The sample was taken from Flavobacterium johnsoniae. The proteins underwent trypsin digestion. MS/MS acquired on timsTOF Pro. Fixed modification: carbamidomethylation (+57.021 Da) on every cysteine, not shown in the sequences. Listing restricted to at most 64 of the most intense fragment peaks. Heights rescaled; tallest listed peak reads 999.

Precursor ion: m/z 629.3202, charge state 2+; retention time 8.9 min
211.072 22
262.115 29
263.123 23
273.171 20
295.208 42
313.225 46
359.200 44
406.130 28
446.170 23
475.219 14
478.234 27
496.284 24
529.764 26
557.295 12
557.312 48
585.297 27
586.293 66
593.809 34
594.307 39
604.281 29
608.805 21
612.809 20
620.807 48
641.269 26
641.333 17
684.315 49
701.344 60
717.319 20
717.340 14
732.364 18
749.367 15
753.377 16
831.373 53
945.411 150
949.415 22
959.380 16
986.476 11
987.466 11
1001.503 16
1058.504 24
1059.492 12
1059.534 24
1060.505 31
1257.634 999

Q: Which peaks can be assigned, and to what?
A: 359.200: y3 +SPR | 557.312: y5 +PT | 717.340: y6 +C | 831.373: y7 +N | 945.411: y8 +N | 1058.504: y9 +L | 529.764: y9++ | 593.809: y10++ +K | 313.225: b3 +AKL | 701.344: b6 +NNC | 986.476: b9 +PTS | 585.297: y10-NH3++ | 295.208: b3-H2O | 684.315: b6-NH3 | 620.807: precursor-NH3++ | 446.170: internal CPTS | 594.307: y10++ M+1

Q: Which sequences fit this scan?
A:
1) AKLNNCPTSPR, probability 99%